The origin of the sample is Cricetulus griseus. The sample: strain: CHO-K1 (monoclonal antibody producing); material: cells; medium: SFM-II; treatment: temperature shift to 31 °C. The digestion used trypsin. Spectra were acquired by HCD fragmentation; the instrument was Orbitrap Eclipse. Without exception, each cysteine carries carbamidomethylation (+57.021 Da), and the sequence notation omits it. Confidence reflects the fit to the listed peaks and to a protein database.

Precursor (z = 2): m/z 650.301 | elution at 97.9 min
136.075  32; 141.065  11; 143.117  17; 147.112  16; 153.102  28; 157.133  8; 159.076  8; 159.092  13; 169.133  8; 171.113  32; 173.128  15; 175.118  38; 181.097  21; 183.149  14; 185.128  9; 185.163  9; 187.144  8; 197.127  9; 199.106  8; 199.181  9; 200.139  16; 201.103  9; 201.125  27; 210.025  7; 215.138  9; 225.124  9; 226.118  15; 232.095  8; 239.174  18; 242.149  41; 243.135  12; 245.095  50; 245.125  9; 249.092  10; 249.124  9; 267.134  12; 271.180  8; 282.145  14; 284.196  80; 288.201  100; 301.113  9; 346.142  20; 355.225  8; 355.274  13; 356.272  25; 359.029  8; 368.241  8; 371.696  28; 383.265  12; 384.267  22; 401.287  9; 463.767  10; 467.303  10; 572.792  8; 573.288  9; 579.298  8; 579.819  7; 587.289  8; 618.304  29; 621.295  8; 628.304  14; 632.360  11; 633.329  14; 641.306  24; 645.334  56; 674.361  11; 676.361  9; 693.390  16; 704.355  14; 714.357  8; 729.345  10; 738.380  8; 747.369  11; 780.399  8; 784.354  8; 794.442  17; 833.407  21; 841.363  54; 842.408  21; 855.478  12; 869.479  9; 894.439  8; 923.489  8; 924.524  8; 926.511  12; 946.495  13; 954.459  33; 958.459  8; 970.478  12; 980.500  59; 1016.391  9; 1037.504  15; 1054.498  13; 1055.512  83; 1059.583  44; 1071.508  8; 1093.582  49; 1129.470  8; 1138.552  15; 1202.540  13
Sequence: PM(ox)TLGYW(diox)DIR
Confidence in the match: 0.85
Next best: something else - 0.15
Modified residues: oxidation on M2 and dioxidation on W7
Explained intensity: 32%
Precursor neutral mass: 1298.587 Da
Stretches of unproven order: W7-D8
Identified fragments:
175.118: y1
288.201: y2
621.295: y4
784.354: y5
841.363: y6
954.459: y7
1055.512: y8
1202.540: y9
245.095: b2
346.142: b3
271.180: y2-NH3
1037.504: y8-H2O
1138.552: y9-CH4SO
181.097: b2-CH4SO
282.145: b3-CH4SO
618.304: prec-CH4SO^2
641.306: prec-H2O^2
136.075: imm(Y)
159.092: imm(W)